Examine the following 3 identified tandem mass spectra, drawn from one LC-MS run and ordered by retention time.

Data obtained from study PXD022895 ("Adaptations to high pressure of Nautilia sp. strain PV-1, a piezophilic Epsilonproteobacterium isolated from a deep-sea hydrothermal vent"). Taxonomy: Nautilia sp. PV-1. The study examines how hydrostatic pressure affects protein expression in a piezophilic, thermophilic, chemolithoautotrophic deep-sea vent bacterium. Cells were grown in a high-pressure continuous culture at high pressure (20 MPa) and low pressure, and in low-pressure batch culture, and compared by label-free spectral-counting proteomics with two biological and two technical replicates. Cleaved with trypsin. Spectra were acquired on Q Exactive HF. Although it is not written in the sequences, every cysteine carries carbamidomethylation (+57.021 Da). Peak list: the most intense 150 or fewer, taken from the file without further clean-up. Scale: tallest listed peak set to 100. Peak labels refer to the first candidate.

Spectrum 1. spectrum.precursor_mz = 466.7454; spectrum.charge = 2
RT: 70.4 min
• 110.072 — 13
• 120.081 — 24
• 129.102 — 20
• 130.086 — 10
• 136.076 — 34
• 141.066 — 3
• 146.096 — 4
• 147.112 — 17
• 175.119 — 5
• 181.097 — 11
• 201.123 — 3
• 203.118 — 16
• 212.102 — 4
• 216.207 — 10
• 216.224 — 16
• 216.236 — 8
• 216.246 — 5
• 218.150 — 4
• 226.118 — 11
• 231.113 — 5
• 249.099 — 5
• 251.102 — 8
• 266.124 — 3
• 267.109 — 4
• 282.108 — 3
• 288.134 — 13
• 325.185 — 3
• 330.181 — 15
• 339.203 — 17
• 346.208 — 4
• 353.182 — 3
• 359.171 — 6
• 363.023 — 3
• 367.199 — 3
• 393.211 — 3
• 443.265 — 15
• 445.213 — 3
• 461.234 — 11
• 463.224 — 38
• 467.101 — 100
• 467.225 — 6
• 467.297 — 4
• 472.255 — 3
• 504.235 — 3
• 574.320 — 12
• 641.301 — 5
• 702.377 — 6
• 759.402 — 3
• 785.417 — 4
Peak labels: [(147.112, "y1"), (218.150, "y2"), (346.208, "y4"), (461.234, "y5"), (574.320, "y6"), (702.377, "y8"), (759.402, "y9"), (231.113, "b2"), (288.134, "b3"), (359.171, "b4"), (472.255, "b5"), (129.102, "y1-H2O"), (130.086, "y1-NH3"), (201.123, "y2-NH3"), (146.096, "a1"), (203.118, "a2"), (120.081, "imm F")]
Best candidate: (+26.02)-FGGAIDGAAK, probability 85%
Precursor mass error: -0.1 ppm
Bonds covered: 8 of 9
Protein match: ATP-citrate synthase (ATP-citrate (Pro-S-)-lyase) (NAMH_0714, B9L917)
Protein positions: 450-459
Order not shown by the fragments: G7-A8

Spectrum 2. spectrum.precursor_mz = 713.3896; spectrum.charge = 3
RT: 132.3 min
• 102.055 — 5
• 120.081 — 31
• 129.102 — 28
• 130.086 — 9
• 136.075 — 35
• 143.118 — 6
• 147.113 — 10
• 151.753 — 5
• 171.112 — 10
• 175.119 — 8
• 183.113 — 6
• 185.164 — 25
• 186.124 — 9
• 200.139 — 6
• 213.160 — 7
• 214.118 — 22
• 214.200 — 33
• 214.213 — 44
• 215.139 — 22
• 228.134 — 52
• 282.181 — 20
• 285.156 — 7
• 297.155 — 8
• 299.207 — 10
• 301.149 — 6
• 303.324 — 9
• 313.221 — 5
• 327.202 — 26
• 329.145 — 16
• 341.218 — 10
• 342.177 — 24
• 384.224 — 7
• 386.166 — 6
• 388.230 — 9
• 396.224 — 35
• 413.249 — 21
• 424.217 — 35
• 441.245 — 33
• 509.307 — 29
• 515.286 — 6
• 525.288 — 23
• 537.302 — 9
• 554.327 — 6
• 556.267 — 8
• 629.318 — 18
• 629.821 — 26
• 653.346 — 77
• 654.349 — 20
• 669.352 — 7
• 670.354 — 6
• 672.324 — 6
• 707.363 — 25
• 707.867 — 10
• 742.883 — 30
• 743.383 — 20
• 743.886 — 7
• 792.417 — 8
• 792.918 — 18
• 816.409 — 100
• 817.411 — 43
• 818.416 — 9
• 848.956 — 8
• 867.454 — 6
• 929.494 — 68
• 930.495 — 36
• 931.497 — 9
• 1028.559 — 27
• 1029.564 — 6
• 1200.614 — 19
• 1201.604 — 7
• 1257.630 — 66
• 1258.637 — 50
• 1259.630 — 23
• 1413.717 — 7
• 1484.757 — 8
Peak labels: [(175.119, "y1"), (388.230, "y3"), (525.288, "y4"), (653.346, "y6"), (816.409, "y7"), (929.494, "y8"), (1028.559, "y9"), (1200.614, "y11"), (1257.630, "y12"), (629.318, "y12^2+"), (1413.717, "y14"), (707.363, "y14^2+"), (1484.757, "y15"), (742.883, "y15^2+"), (792.417, "y16^2+"), (848.956, "y17^2+"), (228.134, "b3"), (342.177, "b4"), (441.245, "b5"), (554.327, "b6"), (424.217, "b5-NH3"), (537.302, "b6-NH3"), (200.139, "a3"), (413.249, "a5"), (143.118, "internal GL-CO"), (171.112, "internal GL"), (185.164, "internal VI-CO"), (186.124, "internal NV-CO"), (213.160, "internal VI"), (214.118, "internal NV"), (285.156, "internal GLN"), (327.202, "internal LNV"), (329.145, "internal VGGD"), (341.218, "internal IVAG"), (384.224, "internal GLNV"), (136.075, "imm Y"), (629.821, "y12^2+ M+1"), (654.349, "y6 M+1"), (707.867, "y14^2+ M+1"), (743.383, "y15^2+ M+1"), (743.886, "y15^2+ M+2"), (792.918, "y16^2+ M+1"), (817.411, "y7 M+1"), (818.416, "y7 M+2"), (930.495, "y8 M+1"), (931.497, "y8 M+2"), (1029.564, "y9 M+1"), (1258.637, "y12 M+1"), (1259.630, "y12 M+2")]
Best candidate: GGLNVIVAGVGGDVIYGAHNVR picked at isotope +1, probability 99%
Chemical formula: C94H153N29O28
Bonds covered: 15 of 21
Protein match: DJ-1 (NAMH_0568, B9L8M6)
Protein positions: 28-49
Order not shown by the fragments: G1-L3, G9-V10, G12-D13, G17-A18, N20-V21

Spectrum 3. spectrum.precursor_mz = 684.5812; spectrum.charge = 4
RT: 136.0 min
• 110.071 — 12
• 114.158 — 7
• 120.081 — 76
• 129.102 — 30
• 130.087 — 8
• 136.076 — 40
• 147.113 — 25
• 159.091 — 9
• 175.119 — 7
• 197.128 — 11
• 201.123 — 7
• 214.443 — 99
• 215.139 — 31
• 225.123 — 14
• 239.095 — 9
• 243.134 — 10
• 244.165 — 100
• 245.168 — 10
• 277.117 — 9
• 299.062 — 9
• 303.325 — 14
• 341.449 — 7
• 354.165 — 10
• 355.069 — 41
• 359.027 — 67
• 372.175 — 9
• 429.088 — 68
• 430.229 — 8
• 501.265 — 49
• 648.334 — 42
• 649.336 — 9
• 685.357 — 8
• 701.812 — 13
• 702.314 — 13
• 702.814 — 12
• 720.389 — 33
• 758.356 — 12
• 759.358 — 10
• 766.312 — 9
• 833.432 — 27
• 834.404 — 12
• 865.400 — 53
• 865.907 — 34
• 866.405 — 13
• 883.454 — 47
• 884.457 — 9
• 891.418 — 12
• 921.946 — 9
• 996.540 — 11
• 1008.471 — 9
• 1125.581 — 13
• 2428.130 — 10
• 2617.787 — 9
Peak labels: [(147.113, "y1"), (244.165, "y2"), (430.229, "y4"), (501.265, "y5"), (648.334, "y6"), (891.418, "y9"), (766.312, "b6"), (701.812, "b11^2+"), (758.356, "b12^2+"), (865.400, "b14^2+"), (921.946, "b15^2+"), (129.102, "y1-H2O"), (130.087, "y1-NH3"), (110.071, "imm H"), (120.081, "imm F"), (159.091, "imm W"), (245.168, "y2 M+1"), (649.336, "y6 M+1"), (702.314, "b11^2+ M+1"), (702.814, "b11^2+ M+2"), (865.907, "b14^2+ M+1"), (866.405, "b14^2+ M+2")]
Best candidate: RFEEM(+15.99)GAEWLHIVDLN(+0.98)GAFAGEPK picked at isotope +2, probability 90%
Chemical formula: C123H181N31O38S
Bonds covered: 10 of 23
Protein match: 1-(5-phosphoribosyl)-5-[(5-phosphoribosylamino)methylideneamino] imidazole-4-carboxamide isomerase (hisA, B9L7G2)
Protein positions: 38-61
Order not shown by the fragments: R1-G6, A7-H11, V13-D14, N16-A18, G21-E22